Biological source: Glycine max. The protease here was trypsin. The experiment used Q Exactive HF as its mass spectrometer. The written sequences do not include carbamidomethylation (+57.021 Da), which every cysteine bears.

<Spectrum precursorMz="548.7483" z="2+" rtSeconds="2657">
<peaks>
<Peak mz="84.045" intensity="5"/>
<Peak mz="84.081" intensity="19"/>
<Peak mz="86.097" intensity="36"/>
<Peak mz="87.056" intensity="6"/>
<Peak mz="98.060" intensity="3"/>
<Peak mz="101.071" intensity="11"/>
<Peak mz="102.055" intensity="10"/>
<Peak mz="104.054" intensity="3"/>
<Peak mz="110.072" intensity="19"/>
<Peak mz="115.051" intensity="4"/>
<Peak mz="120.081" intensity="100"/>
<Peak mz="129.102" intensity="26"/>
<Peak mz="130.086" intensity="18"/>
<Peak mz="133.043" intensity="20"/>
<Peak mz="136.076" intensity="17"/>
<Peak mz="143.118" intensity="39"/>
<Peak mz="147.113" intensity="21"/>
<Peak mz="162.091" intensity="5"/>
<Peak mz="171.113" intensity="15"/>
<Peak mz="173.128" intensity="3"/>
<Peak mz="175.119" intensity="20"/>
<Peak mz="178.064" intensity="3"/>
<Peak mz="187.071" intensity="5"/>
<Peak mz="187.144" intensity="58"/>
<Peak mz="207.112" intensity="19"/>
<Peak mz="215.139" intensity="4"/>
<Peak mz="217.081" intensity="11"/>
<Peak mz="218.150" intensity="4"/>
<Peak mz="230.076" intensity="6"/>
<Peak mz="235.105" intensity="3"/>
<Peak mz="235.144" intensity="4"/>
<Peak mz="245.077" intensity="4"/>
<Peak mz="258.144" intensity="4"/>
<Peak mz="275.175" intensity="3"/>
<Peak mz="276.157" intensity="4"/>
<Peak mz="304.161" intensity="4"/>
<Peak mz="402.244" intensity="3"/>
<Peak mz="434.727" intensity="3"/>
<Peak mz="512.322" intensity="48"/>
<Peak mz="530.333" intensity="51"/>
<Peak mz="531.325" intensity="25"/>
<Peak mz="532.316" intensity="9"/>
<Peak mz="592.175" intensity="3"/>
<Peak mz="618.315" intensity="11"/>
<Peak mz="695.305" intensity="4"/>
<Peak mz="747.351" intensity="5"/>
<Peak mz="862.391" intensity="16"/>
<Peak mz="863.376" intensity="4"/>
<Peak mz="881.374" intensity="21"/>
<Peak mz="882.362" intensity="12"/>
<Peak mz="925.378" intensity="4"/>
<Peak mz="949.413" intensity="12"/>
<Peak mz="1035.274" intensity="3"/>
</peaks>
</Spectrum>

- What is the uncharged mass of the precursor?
  1095.482 Da; that is (m/z − 1.00728) times 2.

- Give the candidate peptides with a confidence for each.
  FSDESEQVR (confident)

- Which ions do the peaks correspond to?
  {"y1": 175.119, "y3": 402.244, "y5": 618.315, "y6": 747.351, "y7": 862.391, "y8": 949.413, "b2": 235.105, "a2": 207.112, "imm(E-18)": 84.045, "imm(Q)": 101.071, "imm(E)": 102.055, "imm(F)": 120.081}

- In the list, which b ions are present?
  b2.